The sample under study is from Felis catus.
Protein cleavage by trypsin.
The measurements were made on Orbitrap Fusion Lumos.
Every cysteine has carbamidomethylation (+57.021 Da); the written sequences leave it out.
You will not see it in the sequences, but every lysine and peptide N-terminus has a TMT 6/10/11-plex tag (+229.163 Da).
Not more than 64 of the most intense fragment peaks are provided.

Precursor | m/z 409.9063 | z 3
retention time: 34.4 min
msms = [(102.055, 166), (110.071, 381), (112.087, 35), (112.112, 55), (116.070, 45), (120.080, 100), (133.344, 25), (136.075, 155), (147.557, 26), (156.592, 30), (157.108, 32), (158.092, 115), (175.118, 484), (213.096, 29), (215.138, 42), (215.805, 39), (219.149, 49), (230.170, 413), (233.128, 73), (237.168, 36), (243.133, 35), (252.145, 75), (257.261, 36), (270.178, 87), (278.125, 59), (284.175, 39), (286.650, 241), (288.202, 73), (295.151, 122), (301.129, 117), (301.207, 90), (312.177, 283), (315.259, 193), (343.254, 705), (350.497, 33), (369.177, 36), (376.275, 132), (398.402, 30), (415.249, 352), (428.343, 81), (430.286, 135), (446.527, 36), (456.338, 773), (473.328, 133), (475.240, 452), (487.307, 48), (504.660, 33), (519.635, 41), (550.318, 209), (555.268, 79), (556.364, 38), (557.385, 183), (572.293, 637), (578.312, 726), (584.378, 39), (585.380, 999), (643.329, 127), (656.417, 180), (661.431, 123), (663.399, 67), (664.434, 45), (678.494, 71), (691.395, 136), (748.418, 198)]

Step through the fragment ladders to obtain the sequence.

The neutral mass calculated from the precursor m/z 409.9063 and charge 3+ is 1226.697 Da.

Here is the y series, read from the C-terminus and starting from water plus a proton (19.018):
y1 175.118: +156.100 = R
y2 312.177: +137.059 = H
y3 475.240: +163.063 = Y
y4 572.293: +97.053 = P
y5 643.329: +71.036 = A
Difference between MH+ and the last y ion: 584.38 = an unresolved gap

For the b series, read from the N-terminus and start from a proton (1.007):
b1 343.254: +342.247 = L/I with the terminal +229.16
b2 456.338: +113.084 = L/I
b3 585.380: +129.042 = E
b4 656.417: +71.037 = A

Matched to LLEAPYHR, 1226.697 Da calc. Note that the steps do not separate L from I.

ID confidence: 99%
Marked peaks: 102.055 (imm E), 110.071 (imm H), 112.087 (imm R-NH3), 136.075 (imm Y), 156.592 (y2++), 157.108 (y1-H2O), 158.092 (y1-NH3), 175.118 (y1), 215.138 (internal LE-CO), 230.170 (cleaved tag), 243.133 (internal LE), 286.650 (y4++), 295.151 (y2-NH3), 301.129 (internal YH), 312.177 (y2), 315.259 (a1), 343.254 (b1), 428.343 (a2), 456.338 (b2), 475.240 (y3), 555.268 (y4-NH3), 557.385 (a3), 572.293 (y4), 585.380 (b3), 643.329 (y5), 656.417 (b4)